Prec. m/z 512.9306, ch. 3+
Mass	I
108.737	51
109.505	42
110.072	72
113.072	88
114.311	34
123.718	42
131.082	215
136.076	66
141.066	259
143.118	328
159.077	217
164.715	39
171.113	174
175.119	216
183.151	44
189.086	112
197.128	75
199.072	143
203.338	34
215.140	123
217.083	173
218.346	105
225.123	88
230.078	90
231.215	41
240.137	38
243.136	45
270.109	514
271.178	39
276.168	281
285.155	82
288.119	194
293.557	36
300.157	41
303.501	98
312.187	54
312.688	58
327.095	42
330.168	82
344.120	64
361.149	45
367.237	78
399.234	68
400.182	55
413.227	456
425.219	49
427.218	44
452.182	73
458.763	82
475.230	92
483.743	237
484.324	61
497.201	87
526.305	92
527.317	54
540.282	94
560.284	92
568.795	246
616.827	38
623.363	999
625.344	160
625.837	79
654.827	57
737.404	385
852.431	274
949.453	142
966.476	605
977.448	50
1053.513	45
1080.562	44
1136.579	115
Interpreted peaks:
y1 +R	175.12
y2 +T	276.17
y3 +H	413.23
y4 +I	526.31
y5 +P	623.36
y5²⁺	312.19
y6 +N	737.40
y7 +D	852.43
y8 +N	966.48
y8²⁺	483.74
y9²⁺ +I	540.28
y10 +G	1136.58
y10²⁺	568.80
y11²⁺ +L	625.34
b2 +AS	159.08
b3 +E	288.12
y8-NH3	949.45
y8-NH3²⁺	475.23
y10-NH3²⁺	560.28
y11-NH3²⁺	616.83
b2-H2O	141.07
b3-H2O	270.11
a2	131.08
int(LG-CO)	143.12
int(LG)	171.11
int(SE-CO)	189.09
int(SE-H2O)	199.07
int(EL-CO)	215.14
int(SE)	217.08
int(EL-H2O)	225.12
int(ND)	230.08
int(EL)	243.14
int(GIN)	285.16
int(ELG)	300.16
int(SEL)	330.17
int(NDN)	344.12
int(GIND)	400.18
Imm-H	110.07
Hits:
1. ASELGINDNPIHTR (99%)
Monoisotopic mass: 1535.7692 Da | Matched intensity: 80% | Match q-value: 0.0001 | Protein match: 60S ribosomal export protein NMD3 (Nmd3, Q9UB80) | Observed mass: 1535.770 Da | Stretches of unproven order: A1-S2

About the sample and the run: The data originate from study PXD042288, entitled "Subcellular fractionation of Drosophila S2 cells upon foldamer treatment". Sampled organism(s): Drosophila melanogaster. Cells were separated with a subcellular protein fractionation kit with an adapted MNase step, then digested by iST with SP3. Peptides were run on nanoLC C18 with a 50-min gradient and DDA on a Q Exactive HF or Orbitrap Exploris 480. Experimental condition: material: cultured cells; medium: Schneider's Drosophila medium; time: 48 h. Proteins were proteolysed with trypsin. Which instrument and fragmentation? Q Exactive HF and HCD.